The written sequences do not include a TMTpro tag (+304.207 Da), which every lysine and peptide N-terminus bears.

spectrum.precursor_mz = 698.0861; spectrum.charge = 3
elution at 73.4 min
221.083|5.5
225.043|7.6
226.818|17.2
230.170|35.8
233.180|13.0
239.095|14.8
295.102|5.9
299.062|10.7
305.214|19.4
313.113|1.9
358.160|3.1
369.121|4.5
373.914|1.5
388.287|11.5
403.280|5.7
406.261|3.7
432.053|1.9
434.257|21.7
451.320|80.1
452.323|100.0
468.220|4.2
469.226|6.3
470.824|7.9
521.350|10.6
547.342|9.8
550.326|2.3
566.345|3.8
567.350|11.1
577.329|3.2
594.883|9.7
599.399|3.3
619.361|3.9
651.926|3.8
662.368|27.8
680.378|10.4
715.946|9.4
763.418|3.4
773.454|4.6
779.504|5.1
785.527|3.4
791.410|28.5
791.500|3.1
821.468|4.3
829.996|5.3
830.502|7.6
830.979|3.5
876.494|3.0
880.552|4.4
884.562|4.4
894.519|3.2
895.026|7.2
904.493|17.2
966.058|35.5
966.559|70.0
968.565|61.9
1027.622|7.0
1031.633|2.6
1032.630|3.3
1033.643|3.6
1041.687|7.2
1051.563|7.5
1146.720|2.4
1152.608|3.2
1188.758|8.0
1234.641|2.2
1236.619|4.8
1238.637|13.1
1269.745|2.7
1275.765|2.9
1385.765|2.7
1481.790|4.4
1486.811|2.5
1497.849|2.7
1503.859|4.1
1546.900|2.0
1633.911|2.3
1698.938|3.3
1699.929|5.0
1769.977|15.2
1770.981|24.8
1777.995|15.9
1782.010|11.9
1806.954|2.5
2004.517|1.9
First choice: EIDEIFTGKK, probability 99%
Elemental formula: C77[13C]21H161N15[15N]6O27
Calculated mass: 2091.2397 Da
Error: -1.6 ppm
Protein match: Adenylosuccinate lyase (purB, Q6MLQ8)
Order not fixed by the main ion series: G8-K9
Fragment assignments: 451.320 (y1), 791.410 (b4), 662.368 (b3), 434.257 (b1), 305.214 (whole tag), 904.493 (b5), 521.350 (y4 2+), 547.342 (b2), 594.883 (y5 2+), 715.946 (y7 2+), 1188.758 (y5), 470.824 (y3 2+), 830.502 (y9 2+ isotope), 1051.563 (b6), 1041.687 (y4), 829.996 (y9 2+), 773.454 (y8 2+), 821.468 (b9 2+), 406.261 (a1), 763.418 (a4), 1152.608 (b7), 358.160 (int. IDE), 876.494 (a5)

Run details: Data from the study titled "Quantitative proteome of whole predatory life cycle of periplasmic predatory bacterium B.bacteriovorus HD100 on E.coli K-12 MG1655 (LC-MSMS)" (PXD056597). The sample comes from Bdellovibrio bacteriovorus HD100. Proteins were cut into peptides with trypsin. Spectra were acquired on Orbitrap Fusion Lumos.